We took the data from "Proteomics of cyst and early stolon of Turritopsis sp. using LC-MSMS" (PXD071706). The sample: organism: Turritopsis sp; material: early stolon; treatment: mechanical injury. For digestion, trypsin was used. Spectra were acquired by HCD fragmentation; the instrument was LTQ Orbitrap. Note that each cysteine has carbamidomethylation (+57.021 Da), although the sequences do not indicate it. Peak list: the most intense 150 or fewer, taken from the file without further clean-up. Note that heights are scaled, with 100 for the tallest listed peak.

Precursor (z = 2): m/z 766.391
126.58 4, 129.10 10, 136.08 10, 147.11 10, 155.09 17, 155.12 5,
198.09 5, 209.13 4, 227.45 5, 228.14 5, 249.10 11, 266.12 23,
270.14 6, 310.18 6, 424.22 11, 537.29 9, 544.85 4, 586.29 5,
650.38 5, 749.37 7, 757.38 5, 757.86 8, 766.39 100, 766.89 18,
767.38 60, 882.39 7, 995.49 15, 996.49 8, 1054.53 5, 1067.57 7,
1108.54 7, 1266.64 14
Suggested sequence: HQSLAGCQIINYK, firm
Mods: only the fixed ones | Formula: C66H106N20O20S | Matched intensity: 66% | Backbone bonds with an ion: 6 of 12 | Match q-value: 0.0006 | Precursor neutral mass: 1530.767 Da
Identified fragments: 129.10 is y1-H2O+, 136.08 is imm. Y, 147.11 is y1+, 249.10 is b2-NH3+, 266.12 is b2+, 310.18 is y2+, 424.22 is y3+, 537.29 is y4+, 650.38 is y5+, 757.38 is precursor-H2O++, 757.86 is precursor-NH3++, 766.39 is precursor++, 766.89 is precursor++ iso1, 882.39 is b8+, 995.49 is b9+, 996.49 is b9+ iso1, 1108.54 is b10+, 1266.64 is y11+